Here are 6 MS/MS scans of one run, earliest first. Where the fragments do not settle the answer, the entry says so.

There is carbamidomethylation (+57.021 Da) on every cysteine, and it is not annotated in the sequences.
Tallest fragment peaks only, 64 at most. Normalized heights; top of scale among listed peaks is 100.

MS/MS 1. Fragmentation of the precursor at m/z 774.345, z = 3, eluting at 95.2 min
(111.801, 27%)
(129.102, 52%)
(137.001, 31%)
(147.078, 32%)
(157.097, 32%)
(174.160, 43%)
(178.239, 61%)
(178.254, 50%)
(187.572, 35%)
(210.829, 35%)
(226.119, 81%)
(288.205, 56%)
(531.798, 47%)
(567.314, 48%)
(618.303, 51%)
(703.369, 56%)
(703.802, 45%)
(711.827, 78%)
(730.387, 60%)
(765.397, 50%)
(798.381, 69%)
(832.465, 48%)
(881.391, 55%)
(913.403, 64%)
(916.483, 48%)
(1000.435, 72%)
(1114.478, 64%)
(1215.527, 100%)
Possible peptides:
1. VGGSAM(ox)VDFPQTNSDACTYGVK via the M+1 peak | 0.85
2. VGGSAMVDFP(ox)QTNSDACTYGVK via the M+1 peak | 0.05
Monoisotopic mass: 2319.0147 Da
Species: Caenorhabditis elegans
Residues whose order the peaks leave open: V1-G2, G3-V7, D8-Q11, A16-C17, T18-K22
Annotation, assuming the first:
(111.801, 27%) ?
(129.102, 52%) a_2
(137.001, 31%) ?
(147.078, 32%) ?
(157.097, 32%) b_2
(174.160, 43%) ?
(178.239, 61%) ?
(178.254, 50%) ?
(187.572, 35%) ?
(210.829, 35%) ?
(226.119, 81%) int. PQ
(288.205, 56%) ?
(531.798, 47%) ?
(567.314, 48%) y_5
(618.303, 51%) b_7
(703.369, 56%) ?
(703.802, 45%) ?
(711.827, 78%) y_13-H2O²⁺
(730.387, 60%) ?
(765.397, 50%) ?
(798.381, 69%) y_7
(832.465, 48%) ?
(881.391, 55%) ?
(913.403, 64%) y_8
(916.483, 48%) ?
(1000.435, 72%) y_9
(1114.478, 64%) y_10
(1215.527, 100%) y_11

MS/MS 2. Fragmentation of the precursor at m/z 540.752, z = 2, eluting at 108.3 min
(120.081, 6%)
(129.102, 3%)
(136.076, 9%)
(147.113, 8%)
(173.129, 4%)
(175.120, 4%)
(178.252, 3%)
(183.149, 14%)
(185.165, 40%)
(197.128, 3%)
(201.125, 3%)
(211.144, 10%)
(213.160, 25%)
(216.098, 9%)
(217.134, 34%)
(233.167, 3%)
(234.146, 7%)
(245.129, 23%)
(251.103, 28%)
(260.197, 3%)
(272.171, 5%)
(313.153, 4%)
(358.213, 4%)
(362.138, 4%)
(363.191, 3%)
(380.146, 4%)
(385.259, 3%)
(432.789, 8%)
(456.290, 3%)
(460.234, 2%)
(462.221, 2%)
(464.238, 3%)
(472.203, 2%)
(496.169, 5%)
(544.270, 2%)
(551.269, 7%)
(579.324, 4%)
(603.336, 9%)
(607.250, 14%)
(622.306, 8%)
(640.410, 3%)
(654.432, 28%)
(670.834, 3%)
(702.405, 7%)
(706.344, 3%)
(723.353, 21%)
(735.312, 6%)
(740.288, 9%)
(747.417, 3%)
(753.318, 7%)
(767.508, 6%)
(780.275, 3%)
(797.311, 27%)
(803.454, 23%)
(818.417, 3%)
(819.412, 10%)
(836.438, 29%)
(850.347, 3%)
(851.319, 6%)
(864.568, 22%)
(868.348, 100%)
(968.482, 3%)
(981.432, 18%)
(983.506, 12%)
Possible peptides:
1. VLAGPFPDQD and a sodium ion in place of a proton (+21.982 Da), position not fixed by the fragments | 0.90
Species: Caenorhabditis elegans
Annotation:
(120.081, 6%) Imm-F
(129.102, 3%) ?
(136.076, 9%) ?
(147.113, 8%) ?
(173.129, 4%) ?
(175.120, 4%) ?
(178.252, 3%) ?
(183.149, 14%) ?
(185.165, 40%) a_2
(197.128, 3%) ?
(201.125, 3%) ?
(211.144, 10%) ?
(213.160, 25%) b_2
(216.098, 9%) ?
(217.134, 34%) ?
(233.167, 3%) ?
(234.146, 7%) ?
(245.129, 23%) ?
(251.103, 28%) ?
(260.197, 3%) ?
(272.171, 5%) ?
(313.153, 4%) ?
(358.213, 4%) ?
(362.138, 4%) ?
(363.191, 3%) ?
(380.146, 4%) ?
(385.259, 3%) ?
(432.789, 8%) ?
(456.290, 3%) ?
(460.234, 2%) ?
(462.221, 2%) ?
(464.238, 3%) ?
(472.203, 2%) ?
(496.169, 5%) y_4
(544.270, 2%) ?
(551.269, 7%) ?
(579.324, 4%) ?
(603.336, 9%) ?
(607.250, 14%) int. PFPD(na)Q
(622.306, 8%) ?
(640.410, 3%) ?
(654.432, 28%) ?
(670.834, 3%) ?
(702.405, 7%) ?
(706.344, 3%) ?
(723.353, 21%) ?
(735.312, 6%) ?
(740.288, 9%) y_6
(747.417, 3%) ?
(753.318, 7%) ?
(767.508, 6%) ?
(780.275, 3%) ?
(797.311, 27%) y_7
(803.454, 23%) ?
(818.417, 3%) ?
(819.412, 10%) b_8
(836.438, 29%) ?
(850.347, 3%) ?
(851.319, 6%) y_8-NH3
(864.568, 22%) ?
(868.348, 100%) y_8
(968.482, 3%) ?
(981.432, 18%) y_9
(983.506, 12%) ?

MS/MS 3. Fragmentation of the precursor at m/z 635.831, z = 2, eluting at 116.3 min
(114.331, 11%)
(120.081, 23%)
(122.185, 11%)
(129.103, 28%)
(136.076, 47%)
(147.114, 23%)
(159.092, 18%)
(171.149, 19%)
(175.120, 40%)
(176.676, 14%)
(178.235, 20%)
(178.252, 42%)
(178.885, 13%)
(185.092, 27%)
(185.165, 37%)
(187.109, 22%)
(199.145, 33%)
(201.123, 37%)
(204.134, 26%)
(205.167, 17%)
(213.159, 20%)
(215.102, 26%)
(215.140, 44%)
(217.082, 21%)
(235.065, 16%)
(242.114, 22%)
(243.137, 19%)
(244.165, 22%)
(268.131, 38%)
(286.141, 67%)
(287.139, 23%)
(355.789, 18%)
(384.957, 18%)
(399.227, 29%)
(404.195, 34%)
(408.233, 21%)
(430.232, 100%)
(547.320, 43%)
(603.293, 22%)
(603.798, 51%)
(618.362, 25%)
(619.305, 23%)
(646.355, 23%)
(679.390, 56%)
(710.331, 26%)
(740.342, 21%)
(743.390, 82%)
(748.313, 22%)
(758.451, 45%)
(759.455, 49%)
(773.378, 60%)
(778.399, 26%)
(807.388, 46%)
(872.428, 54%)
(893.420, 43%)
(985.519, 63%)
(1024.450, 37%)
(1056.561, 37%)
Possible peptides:
1. (+26)-TSALVDLDPEGK | 0.75
Annotation:
(114.331, 11%) ?
(120.081, 23%) ?
(122.185, 11%) ?
(129.103, 28%) y_1-H2O
(136.076, 47%) ?
(147.114, 23%) y_1
(159.092, 18%) ?
(171.149, 19%) ?
(175.120, 40%) ?
(176.676, 14%) ?
(178.235, 20%) ?
(178.252, 42%) ?
(178.885, 13%) ?
(185.092, 27%) ?
(185.165, 37%) ?
(187.109, 22%) a_2
(199.145, 33%) ?
(201.123, 37%) ?
(204.134, 26%) y_2
(205.167, 17%) ?
(213.159, 20%) ?
(215.102, 26%) b_2
(215.140, 44%) ?
(217.082, 21%) ?
(235.065, 16%) ?
(242.114, 22%) ?
(243.137, 19%) ?
(244.165, 22%) ?
(268.131, 38%) b_3-H2O
(286.141, 67%) b_3
(287.139, 23%) ?
(355.789, 18%) ?
(384.957, 18%) ?
(399.227, 29%) b_4
(404.195, 34%) ?
(408.233, 21%) ?
(430.232, 100%) y_4
(547.320, 43%) ?
(603.293, 22%) ?
(603.798, 51%) ?
(618.362, 25%) ?
(619.305, 23%) ?
(646.355, 23%) ?
(679.390, 56%) ?
(710.331, 26%) ?
(740.342, 21%) ?
(743.390, 82%) ?
(748.313, 22%) ?
(758.451, 45%) ?
(759.455, 49%) ?
(773.378, 60%) y_7
(778.399, 26%) ?
(807.388, 46%) ?
(872.428, 54%) y_8
(893.420, 43%) ?
(985.519, 63%) y_9
(1024.450, 37%) ?
(1056.561, 37%) y_10

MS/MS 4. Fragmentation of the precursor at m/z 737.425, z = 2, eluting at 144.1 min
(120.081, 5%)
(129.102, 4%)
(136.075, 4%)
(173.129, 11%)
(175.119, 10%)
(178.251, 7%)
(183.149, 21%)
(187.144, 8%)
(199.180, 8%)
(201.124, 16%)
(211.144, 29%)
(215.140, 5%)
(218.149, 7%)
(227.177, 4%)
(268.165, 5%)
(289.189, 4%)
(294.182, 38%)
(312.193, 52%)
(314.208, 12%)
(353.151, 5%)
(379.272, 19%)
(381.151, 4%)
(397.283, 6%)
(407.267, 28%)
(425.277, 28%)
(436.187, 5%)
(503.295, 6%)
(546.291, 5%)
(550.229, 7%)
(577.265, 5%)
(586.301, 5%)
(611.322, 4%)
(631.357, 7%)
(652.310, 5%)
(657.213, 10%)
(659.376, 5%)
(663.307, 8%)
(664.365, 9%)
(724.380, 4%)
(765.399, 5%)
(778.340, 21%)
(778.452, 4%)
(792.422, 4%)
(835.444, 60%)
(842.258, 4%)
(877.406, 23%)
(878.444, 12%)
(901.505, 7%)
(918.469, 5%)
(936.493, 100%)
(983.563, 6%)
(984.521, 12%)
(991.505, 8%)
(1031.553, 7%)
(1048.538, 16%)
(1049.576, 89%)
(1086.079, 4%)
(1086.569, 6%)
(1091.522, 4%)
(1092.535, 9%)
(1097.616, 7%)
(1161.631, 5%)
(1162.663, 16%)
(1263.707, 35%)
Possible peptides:
1. (+26)-LATILTGFQSQIR | 0.85
Monoisotopic mass: 1472.8351 Da
Species: Caenorhabditis elegans
Residues whose order the peaks leave open: L1-A2, G7-F8, S10-I12
Annotation:
(120.081, 5%) Imm-F
(129.102, 4%) ?
(136.075, 4%) ?
(173.129, 11%) ?
(175.119, 10%) y_1
(178.251, 7%) ?
(183.149, 21%) a_2
(187.144, 8%) int. TI-CO
(199.180, 8%) int. IL-CO
(201.124, 16%) ?
(211.144, 29%) b_2
(215.140, 5%) int. TI
(218.149, 7%) ?
(227.177, 4%) int. IL
(268.165, 5%) ?
(289.189, 4%) ?
(294.182, 38%) b_3-H2O
(312.193, 52%) b_3
(314.208, 12%) ?
(353.151, 5%) ?
(379.272, 19%) ?
(381.151, 4%) ?
(397.283, 6%) a_4
(407.267, 28%) b_4-H2O
(425.277, 28%) b_4
(436.187, 5%) ?
(503.295, 6%) y_4
(546.291, 5%) ?
(550.229, 7%) ?
(577.265, 5%) ?
(586.301, 5%) ?
(611.322, 4%) ?
(631.357, 7%) y_5
(652.310, 5%) ?
(657.213, 10%) ?
(659.376, 5%) ?
(663.307, 8%) ?
(664.365, 9%) ?
(724.380, 4%) ?
(765.399, 5%) ?
(778.340, 21%) ?
(778.452, 4%) ?
(792.422, 4%) ?
(835.444, 60%) y_7
(842.258, 4%) ?
(877.406, 23%) ?
(878.444, 12%) ?
(901.505, 7%) ?
(918.469, 5%) ?
(936.493, 100%) y_8
(983.563, 6%) ?
(984.521, 12%) ?
(991.505, 8%) ?
(1031.553, 7%) ?
(1048.538, 16%) ?
(1049.576, 89%) y_9
(1086.079, 4%) ?
(1086.569, 6%) ?
(1091.522, 4%) ?
(1092.535, 9%) ?
(1097.616, 7%) ?
(1161.631, 5%) ?
(1162.663, 16%) y_10
(1263.707, 35%) y_11

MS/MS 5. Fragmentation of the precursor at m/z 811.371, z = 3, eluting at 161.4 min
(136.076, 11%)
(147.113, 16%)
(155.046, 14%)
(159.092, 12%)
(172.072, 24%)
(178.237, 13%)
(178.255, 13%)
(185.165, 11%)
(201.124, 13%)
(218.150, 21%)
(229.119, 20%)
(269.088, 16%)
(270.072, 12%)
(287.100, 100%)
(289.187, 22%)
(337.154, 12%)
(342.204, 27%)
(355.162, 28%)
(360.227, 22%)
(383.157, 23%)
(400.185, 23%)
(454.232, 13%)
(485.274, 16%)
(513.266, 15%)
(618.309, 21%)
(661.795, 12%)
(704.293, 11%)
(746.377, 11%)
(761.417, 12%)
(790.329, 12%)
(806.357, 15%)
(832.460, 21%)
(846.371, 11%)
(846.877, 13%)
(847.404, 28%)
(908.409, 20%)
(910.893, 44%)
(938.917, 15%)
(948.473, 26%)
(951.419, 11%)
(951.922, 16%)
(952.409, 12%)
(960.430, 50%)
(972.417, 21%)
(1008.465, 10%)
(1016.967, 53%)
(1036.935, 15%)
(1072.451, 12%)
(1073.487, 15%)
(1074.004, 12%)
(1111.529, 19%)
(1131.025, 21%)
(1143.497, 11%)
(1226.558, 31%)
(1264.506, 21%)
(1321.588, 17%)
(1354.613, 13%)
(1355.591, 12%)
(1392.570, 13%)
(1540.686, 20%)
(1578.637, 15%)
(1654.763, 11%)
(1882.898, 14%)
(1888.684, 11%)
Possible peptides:
1. GNDLLVEIWQDYTTQEEAAAK plus a potassium ion in place of a proton (+37.956 Da), site not determined | 0.90
Species: Caenorhabditis elegans
Annotation:
(136.076, 11%) Imm-Y
(147.113, 16%) y_1
(155.046, 14%) b_2-NH3
(159.092, 12%) Imm-W
(172.072, 24%) b_2
(178.237, 13%) ?
(178.255, 13%) ?
(185.165, 11%) ?
(201.124, 13%) y_2-NH3
(218.150, 21%) y_2
(229.119, 20%) int. DL
(269.088, 16%) b_3-H2O
(270.072, 12%) b_3-NH3
(287.100, 100%) b_3
(289.187, 22%) y_3
(337.154, 12%) ?
(342.204, 27%) int. DLL
(355.162, 28%) ?
(360.227, 22%) y_4
(383.157, 23%) b_4-NH3
(400.185, 23%) b_4
(454.232, 13%) ?
(485.274, 16%) a_5
(513.266, 15%) b_5
(618.309, 21%) y_6
(661.795, 12%) ?
(704.293, 11%) ?
(746.377, 11%) y_7
(761.417, 12%) ?
(790.329, 12%) ?
(806.357, 15%) ?
(832.460, 21%) ?
(846.371, 11%) y_14²⁺
(846.877, 13%) y_14²⁺ M+1
(847.404, 28%) y_8
(908.409, 20%) ?
(910.893, 44%) y_15²⁺
(938.917, 15%) ?
(948.473, 26%) y_9
(951.419, 11%) y_16-H2O²⁺
(951.922, 16%) y_16-NH3²⁺
(952.409, 12%) ?
(960.430, 50%) y_16²⁺
(972.417, 21%) ?
(1008.465, 10%) y_17-NH3²⁺
(1016.967, 53%) y_17²⁺
(1036.935, 15%) ?
(1072.451, 12%) ?
(1073.487, 15%) ?
(1074.004, 12%) ?
(1111.529, 19%) y_10
(1131.025, 21%) y_19²⁺
(1143.497, 11%) ?
(1226.558, 31%) ?
(1264.506, 21%) y_11
(1321.588, 17%) b_11
(1354.613, 13%) ?
(1355.591, 12%) ?
(1392.570, 13%) y_12
(1540.686, 20%) ?
(1578.637, 15%) y_13
(1654.763, 11%) ?
(1882.898, 14%) ?
(1888.684, 11%) ?

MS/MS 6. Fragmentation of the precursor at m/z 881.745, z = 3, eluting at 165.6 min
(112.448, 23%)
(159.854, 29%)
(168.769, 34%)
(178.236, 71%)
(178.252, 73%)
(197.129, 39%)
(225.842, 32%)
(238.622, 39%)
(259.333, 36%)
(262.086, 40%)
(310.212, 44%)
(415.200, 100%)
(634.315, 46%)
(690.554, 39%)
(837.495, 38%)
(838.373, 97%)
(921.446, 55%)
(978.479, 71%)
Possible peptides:
1. LWDLPVLFVCENN(deam)GFGM(ox)GTTAER | 0.45
2. LWDLPVLFVCEN(deam)NGFGM(ox)GTTAER | 0.15
Annotation, assuming the first:
(112.448, 23%) ?
(159.854, 29%) ?
(168.769, 34%) ?
(178.236, 71%) ?
(178.252, 73%) ?
(197.129, 39%) ?
(225.842, 32%) ?
(238.622, 39%) ?
(259.333, 36%) ?
(262.086, 40%) int. GM(ox)G
(310.212, 44%) int. LPV
(415.200, 100%) b_3
(634.315, 46%) y_6
(690.554, 39%) ?
(837.495, 38%) b_7
(838.373, 97%) y_8
(921.446, 55%) y_9-CH4SO
(978.479, 71%) ?

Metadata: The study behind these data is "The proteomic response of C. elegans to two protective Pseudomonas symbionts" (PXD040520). The sample comes from Caenorhabditis elegans. Conditions of this sample: material: whole body; genotype: wild type; treatment: Escherichia coli OP50 (control); time: 12 h post L4 (young adult); medium: peptone-free medium plates. The proteins underwent trypsin digestion. Fragmentation: HCD; instrument: Orbitrap Fusion Lumos.